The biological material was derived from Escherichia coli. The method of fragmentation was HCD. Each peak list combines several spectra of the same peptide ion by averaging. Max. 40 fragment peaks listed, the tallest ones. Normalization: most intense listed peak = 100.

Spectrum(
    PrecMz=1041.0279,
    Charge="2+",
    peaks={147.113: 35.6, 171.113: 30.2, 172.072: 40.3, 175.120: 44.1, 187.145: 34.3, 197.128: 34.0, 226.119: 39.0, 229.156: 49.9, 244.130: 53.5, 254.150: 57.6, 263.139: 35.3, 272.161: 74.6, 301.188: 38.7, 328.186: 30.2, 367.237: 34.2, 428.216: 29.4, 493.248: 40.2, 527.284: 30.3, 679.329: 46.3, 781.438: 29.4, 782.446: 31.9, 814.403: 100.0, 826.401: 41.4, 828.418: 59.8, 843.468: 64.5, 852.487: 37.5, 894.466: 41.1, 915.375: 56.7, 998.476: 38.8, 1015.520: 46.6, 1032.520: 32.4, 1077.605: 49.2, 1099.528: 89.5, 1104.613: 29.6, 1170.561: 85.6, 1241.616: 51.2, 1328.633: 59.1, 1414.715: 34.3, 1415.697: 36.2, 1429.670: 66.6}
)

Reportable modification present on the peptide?
Reportable modification: yes; cyclisation to pyroglutamate on E1.

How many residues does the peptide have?
20 residues in total.

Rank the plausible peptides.
E(pyro)RGITITSAATTAFWSGMAK, probability 99%

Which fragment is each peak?
y1 at 147.113 | AAT-H2O internal at 226.119 | AAT internal at 244.130 | GIT-H2O internal at 254.150 | GIT internal at 272.161 | y5 at 493.248 | y6 at 679.329 | y7 at 826.401 | b9-NH3 at 894.466 | y9 at 998.476 | prec-NH3++ at 1032.520 | y10 at 1099.528 | y11 at 1170.561 | y12 at 1241.616 | y13 at 1328.633 | y14 at 1429.670

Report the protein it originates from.
Elongation factor G (fusA, P0A6M8), residues 58 to 77.

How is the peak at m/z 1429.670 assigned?
You are looking at y14 at m/z 1429.670, which corresponds to the last 14 residues (TSAATTAFWSGMAK), charge 1+.